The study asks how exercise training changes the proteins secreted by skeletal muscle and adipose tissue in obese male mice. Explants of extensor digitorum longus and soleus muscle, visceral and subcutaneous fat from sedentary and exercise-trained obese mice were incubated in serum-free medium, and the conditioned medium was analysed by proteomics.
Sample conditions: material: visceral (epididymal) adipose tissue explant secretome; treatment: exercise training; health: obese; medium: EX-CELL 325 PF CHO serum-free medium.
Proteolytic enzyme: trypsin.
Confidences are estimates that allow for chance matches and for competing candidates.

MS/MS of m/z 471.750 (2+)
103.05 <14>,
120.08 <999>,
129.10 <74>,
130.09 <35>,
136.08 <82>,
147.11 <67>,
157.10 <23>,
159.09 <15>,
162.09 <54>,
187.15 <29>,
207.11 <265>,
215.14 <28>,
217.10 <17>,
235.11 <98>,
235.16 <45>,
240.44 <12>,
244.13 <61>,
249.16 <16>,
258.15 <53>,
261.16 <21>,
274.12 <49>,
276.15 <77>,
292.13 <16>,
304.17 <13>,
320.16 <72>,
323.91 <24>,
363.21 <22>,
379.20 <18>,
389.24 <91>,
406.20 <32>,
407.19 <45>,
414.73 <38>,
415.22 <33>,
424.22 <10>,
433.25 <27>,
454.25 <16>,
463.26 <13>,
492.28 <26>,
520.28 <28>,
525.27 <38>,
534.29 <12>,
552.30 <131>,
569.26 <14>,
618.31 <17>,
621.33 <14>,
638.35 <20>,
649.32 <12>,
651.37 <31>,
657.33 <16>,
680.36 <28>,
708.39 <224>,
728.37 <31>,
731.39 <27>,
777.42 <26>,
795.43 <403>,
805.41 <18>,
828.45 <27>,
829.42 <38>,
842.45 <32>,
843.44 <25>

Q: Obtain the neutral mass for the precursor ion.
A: The calculation (m/z − 1.00728) × 2 returns 941.485 Da.

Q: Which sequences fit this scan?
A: FSGVYLEK [high]

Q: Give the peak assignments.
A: 120.08 -> imm F | 129.10 -> y1-H2O | 130.09 -> y1-NH3 | 136.08 -> imm Y | 147.11 -> y1 | 157.10 -> int GV | 207.11 -> a2 | 217.10 -> b2-H2O | 235.11 -> b2 | 244.13 -> int SGV | 258.15 -> y2-H2O | 274.12 -> b3-H2O | 276.15 -> y2 | 292.13 -> b3 | 320.16 -> int GVY | 389.24 -> y3 | 407.19 -> int SGVY | 433.25 -> int GVYL | 534.29 -> y4-H2O | 552.30 -> y4 | 651.37 -> y5 | 708.39 -> y6 | 777.42 -> y7-H2O | 795.43 -> y7

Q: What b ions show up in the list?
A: b2 and b3.